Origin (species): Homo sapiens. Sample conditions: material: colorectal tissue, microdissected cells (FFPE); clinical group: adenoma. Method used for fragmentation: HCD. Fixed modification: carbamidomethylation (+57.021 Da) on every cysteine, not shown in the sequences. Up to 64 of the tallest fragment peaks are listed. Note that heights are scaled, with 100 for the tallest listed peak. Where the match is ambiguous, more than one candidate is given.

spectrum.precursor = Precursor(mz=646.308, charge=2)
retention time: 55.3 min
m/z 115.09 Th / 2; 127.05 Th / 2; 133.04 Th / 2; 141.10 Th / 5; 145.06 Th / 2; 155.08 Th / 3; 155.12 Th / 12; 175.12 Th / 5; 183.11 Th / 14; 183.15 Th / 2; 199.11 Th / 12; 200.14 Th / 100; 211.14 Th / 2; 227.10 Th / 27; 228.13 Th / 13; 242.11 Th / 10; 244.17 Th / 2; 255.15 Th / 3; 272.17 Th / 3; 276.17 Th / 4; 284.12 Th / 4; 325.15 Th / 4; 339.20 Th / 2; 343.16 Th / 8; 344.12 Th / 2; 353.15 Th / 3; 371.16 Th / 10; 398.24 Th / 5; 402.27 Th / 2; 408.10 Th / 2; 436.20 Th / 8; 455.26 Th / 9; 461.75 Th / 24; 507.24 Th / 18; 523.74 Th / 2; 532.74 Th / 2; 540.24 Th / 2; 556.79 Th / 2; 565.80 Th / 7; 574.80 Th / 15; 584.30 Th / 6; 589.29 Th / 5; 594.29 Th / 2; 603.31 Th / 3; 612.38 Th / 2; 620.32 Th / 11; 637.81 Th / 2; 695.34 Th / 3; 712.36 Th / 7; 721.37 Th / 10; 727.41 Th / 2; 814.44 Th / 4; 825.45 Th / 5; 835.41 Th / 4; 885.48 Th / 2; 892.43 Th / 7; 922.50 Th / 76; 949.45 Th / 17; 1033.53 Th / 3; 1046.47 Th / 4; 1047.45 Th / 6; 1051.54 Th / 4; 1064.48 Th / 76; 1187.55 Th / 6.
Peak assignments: 175.12: y1, 276.17: y2, 436.20: y3, 507.24: y4, 620.32: y5, 721.37: y6, 835.41: y7, 892.43: y8, 949.45: y9, 1064.48: y10, 532.74: y10++, 589.29: y11++, 228.13: b2, 343.16: b3, 1046.47: y10-H2O, 1047.45: y10-NH3, 523.74: y10-H2O++, 325.15: b3-H2O, 200.14: a2, 344.12: int. N(deam)GGN, 133.04: imm. C(cam)
Leading candidate: NIN(deam)GGNTLACTR [almost certain, 99%]
PTMs: deamidation on N3
Elemental formula: C50H86N18O20S
Monoisotopic mass: 1290.5986 Da
Explained intensity: 50%
Taxon: Homo sapiens
Order not fixed by the main ion series: none
Probable second peptide in the scan: SGPEPLQEGPGPK/2 at m/z 646.83, with 145.06: b2, 242.11: b3, 244.17: y2, 371.16: b4, 398.24: y4, 455.26: y5, 584.30: y6, 712.36: y7, 825.45: y8, 922.50: y9, 1051.54: y10